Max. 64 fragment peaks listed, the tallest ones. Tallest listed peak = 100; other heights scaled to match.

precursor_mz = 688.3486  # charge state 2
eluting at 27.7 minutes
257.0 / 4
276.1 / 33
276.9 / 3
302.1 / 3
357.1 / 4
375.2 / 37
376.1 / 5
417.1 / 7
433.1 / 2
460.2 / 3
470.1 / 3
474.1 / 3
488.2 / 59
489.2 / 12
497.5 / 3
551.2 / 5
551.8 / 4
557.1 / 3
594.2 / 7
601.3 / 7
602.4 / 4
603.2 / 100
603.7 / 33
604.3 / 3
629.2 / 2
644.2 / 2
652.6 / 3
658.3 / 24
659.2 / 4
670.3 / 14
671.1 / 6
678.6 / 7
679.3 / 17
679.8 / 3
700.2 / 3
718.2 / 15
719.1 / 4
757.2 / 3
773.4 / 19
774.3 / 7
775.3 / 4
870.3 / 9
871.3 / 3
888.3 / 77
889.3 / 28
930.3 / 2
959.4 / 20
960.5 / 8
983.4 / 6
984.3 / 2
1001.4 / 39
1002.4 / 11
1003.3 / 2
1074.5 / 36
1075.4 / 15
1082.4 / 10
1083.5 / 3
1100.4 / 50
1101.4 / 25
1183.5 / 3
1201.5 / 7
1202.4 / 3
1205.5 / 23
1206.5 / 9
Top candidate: AVMDADDGLLVTR
Confidence in the match: 99%
Modified residues: none; Elemental formula: C57H98N16O21S; Theoretical neutral mass: 1374.6813 Da; Precursor error: +1.0 ppm; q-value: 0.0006; Residues the ladder does not order: A1-V2, A5-D6
Peak labels: 276.1 y2+, 302.1 b3+, 357.1 y3-H2O+, 375.2 y3+, 376.1 y3+ M+1, 417.1 b4+, 460.2 a5+, 470.1 b5-H2O+, 488.2 y4+, 489.2 y4+ M+1, 601.3 y5+, 603.7 y11++, 658.3 y6+, 659.2 y6+ M+1, 679.3 parent-H2O++, 700.2 b7-H2O+, 718.2 b7+, 719.1 b7+ M+1, 757.2 b8-H2O+, 773.4 y7+, 774.3 y7+ M+1, 775.3 b8+, 870.3 b9-H2O+, 888.3 y8+ or b9+, 959.4 y9+, 960.5 y9+ M+1, 983.4 b10-H2O+, 984.3 b10-H2O+ M+1, 1001.4 b10+, 1002.4 b10+ M+1, 1074.5 y10+, 1075.4 y10+ M+1, 1082.4 b11-H2O+, 1083.5 b11-H2O+ M+1, 1100.4 b11+, 1101.4 b11+ M+1, 1183.5 b12-H2O+, 1201.5 b12+, 1202.4 b12+ M+1, 1205.5 y11+, 1206.5 y11+ M+1

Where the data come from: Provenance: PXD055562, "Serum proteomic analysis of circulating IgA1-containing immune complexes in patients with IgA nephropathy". Sample details: organism: Homo sapiens; material: blood serum; extract: polymeric IgA1 fraction. The digest was prepared with trypsin. What were the spectra measured on? LTQ Orbitrap Velos. Low-resolution MS/MS; allow 0.5 m/z on fragment masses.